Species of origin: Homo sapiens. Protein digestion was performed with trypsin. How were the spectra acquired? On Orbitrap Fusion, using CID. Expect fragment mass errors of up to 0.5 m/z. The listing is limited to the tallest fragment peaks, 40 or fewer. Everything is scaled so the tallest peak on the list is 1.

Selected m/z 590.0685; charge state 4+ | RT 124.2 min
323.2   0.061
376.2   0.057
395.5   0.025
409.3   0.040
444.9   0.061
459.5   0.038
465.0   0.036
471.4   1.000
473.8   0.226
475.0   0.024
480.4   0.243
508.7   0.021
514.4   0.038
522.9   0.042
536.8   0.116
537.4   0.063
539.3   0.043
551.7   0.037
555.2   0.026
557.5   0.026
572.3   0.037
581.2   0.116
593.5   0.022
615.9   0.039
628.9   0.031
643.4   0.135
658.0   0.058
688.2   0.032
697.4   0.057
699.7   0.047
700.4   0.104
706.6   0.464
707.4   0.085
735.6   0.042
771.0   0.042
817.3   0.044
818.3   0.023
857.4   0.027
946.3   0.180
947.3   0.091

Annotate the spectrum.
y10^3+ (471.4), y10^2+ (706.6), y6^2+ (480.4), b9^2+ (473.8), b9 (946.3), b12^2+ (643.4), y7^2+ (536.8), b9 isotope (947.3), y9^2+ (658.0), y1 (376.2), b13^2+ (699.7), b8 (817.3), y11^2+ (771.0), b7 (688.2), b8 isotope (818.3)

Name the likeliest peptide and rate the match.
GGHFAAFEEPELLAQDIRK(+229.16) (confidence 99%)